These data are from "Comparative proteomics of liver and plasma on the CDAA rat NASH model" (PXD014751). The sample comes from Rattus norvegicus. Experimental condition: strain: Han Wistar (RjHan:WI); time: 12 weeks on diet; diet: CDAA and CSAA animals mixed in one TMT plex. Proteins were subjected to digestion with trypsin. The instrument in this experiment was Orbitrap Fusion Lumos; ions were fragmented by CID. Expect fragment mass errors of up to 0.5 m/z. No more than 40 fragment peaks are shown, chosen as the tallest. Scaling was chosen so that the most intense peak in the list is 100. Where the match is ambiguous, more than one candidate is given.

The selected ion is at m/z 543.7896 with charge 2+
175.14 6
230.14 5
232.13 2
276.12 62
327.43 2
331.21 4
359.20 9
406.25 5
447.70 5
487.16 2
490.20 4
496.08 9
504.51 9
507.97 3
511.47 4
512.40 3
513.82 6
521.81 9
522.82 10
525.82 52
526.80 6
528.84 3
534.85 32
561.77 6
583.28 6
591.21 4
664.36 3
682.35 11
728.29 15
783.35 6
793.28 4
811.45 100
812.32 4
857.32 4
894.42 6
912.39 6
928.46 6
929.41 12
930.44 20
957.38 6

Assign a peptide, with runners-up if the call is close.
1. [TMT6plex]-EHSVETR [very high, 99%]

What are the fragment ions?
175.14 [y1], 276.12 [y2], 331.21 [a1], 359.20 [b1], 487.16 [y4-17], 496.08 [b2], 534.85 [precursor-18^2], 583.28 [b3], 591.21 [y5], 664.36 [b4-18], 682.35 [b4], 728.29 [y6], 783.35 [a5], 811.45 [b5], 812.32 [b5+i], 894.42 [b6-18], 912.39 [b6]

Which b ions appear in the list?
b1, b2, b3, b4, b5 and b6.

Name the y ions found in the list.
y1, y2, y5 and y6.